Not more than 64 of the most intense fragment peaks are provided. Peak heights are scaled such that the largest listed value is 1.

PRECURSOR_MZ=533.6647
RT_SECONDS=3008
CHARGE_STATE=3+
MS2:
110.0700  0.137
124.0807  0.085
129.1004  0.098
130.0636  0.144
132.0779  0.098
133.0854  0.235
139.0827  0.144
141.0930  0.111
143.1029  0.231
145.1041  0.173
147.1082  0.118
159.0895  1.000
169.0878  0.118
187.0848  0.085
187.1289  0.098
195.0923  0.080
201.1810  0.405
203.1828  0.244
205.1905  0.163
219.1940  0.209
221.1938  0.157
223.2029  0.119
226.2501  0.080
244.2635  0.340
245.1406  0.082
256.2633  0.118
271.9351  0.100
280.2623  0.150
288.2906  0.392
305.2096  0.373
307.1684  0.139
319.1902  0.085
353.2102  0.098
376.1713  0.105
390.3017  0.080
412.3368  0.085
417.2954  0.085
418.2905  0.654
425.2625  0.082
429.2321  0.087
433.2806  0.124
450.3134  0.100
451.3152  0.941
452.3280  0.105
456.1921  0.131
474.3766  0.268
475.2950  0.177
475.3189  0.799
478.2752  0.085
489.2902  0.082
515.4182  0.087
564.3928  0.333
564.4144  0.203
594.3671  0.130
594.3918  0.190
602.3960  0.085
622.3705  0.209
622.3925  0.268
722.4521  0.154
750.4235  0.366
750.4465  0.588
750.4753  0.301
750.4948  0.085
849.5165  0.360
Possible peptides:
1) (itraq8)-LGFQVWLK(itraq8) 99%
Mods: an iTRAQ 8-plex tag on the N-terminus and an iTRAQ 8-plex tag on K8 | Theoretical neutral mass: 1597.9806 Da | Bonds covered: 7 of 7 | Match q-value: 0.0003 | Organism: Felis catus | Residues the ladder does not order: none
Peak assignments: 159.0895 immonium W; 305.2096 whole tag; 390.3017 a1; 418.2905 b1; 451.3152 y1; 475.3189 b2; 564.3928 y2; 594.3918 a3; 622.3925 b3; 722.4521 a4; 750.4465 b4; 750.4753 y3; 849.5165 b5

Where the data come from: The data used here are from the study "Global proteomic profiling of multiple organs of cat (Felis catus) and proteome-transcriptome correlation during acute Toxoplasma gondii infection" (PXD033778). The sample under study is from Felis catus. Tissue lysed in urea/thiourea, trypsin digestion, 8-plex iTRAQ labelling, SCX into 20 fractions, nanoLC on C18, TripleTOF 5600 data-dependent acquisition. Recorded for this sample: time: 7 days post-infection. The proteins were cleaved with trypsin. MS/MS acquired on TripleTOF 5600.